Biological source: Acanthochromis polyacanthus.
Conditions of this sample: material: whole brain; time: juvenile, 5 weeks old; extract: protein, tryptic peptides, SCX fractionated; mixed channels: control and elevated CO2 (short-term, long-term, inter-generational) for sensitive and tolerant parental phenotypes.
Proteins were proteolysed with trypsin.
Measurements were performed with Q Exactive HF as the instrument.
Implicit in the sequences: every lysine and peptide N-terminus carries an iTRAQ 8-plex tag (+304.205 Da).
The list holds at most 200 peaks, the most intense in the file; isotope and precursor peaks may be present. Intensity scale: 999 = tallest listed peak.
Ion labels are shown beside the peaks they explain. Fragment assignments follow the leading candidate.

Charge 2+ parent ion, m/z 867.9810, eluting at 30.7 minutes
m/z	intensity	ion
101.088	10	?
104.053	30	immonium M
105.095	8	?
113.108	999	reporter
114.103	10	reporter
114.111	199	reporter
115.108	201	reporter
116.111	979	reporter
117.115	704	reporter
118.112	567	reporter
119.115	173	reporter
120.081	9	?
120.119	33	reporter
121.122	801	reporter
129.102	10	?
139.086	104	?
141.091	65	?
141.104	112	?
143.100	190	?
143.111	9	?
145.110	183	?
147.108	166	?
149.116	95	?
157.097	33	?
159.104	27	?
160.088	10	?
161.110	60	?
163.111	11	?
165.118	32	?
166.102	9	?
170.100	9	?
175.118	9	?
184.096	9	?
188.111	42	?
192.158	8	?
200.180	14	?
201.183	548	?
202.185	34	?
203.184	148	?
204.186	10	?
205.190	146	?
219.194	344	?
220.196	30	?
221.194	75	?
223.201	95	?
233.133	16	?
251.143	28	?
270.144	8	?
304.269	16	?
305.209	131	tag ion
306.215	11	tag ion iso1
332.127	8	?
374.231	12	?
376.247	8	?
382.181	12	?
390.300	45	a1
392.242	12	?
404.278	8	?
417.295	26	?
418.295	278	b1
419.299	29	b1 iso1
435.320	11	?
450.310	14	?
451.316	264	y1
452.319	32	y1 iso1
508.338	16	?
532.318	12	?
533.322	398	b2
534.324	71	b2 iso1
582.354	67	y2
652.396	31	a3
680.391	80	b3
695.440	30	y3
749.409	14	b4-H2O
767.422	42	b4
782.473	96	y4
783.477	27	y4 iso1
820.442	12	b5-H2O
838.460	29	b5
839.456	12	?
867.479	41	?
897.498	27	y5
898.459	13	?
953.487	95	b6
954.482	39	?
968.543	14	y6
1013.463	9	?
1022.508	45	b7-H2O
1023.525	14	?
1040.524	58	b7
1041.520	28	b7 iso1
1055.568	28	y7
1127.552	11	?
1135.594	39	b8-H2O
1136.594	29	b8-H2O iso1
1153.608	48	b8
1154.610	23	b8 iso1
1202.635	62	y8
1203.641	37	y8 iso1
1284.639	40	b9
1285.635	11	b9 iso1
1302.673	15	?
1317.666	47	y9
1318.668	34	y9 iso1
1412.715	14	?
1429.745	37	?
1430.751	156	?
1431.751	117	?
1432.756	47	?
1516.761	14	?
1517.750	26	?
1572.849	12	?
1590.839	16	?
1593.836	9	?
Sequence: LDFSADSLMK
Reliability: high, 99%
Monoisotopic mass: 1733.9483 Da
Precursor error: -0.5 ppm
Explained intensity: 67%
Bonds covered: 9 of 9
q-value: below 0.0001
Neutral mass: 1733.947 Da